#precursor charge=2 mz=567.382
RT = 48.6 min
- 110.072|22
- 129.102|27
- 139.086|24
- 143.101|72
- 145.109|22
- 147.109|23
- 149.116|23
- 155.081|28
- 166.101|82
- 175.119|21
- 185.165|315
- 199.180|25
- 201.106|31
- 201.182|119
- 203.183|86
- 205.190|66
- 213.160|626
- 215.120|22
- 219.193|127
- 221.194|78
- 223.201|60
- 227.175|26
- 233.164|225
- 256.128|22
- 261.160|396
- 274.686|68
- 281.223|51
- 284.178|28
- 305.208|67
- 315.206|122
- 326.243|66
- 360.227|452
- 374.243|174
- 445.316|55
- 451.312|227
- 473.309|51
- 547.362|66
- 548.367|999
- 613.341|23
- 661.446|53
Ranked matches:
* VLFLIPK[iTRAQ8plex]: highly likely
Mods: an iTRAQ 8-plex tag on K7
Monoisotopic mass: 1132.7527 Da
Intensity explained: 73%
Bonds covered: 5 of 6
Measured neutral mass: 1132.749 Da
Peaks accounted for: 548.367 = y2, 213.160 = b2, 360.227 = b3, 261.160 = int(LF), 185.165 = a2, 451.312 = y1, 233.164 = int(LF-CO), 374.243 = int(LFL), 305.208 = cleaved tag, 445.316 = a4, 661.446 = y3, 473.309 = b4, 227.175 = int(LI), 199.180 = int(LI-CO)

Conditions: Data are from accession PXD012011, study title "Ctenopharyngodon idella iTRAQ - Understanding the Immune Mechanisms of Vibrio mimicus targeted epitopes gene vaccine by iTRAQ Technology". The sample originates from Ctenopharyngodon idella. The digestion used trypsin. MS instrument: Q Exactive.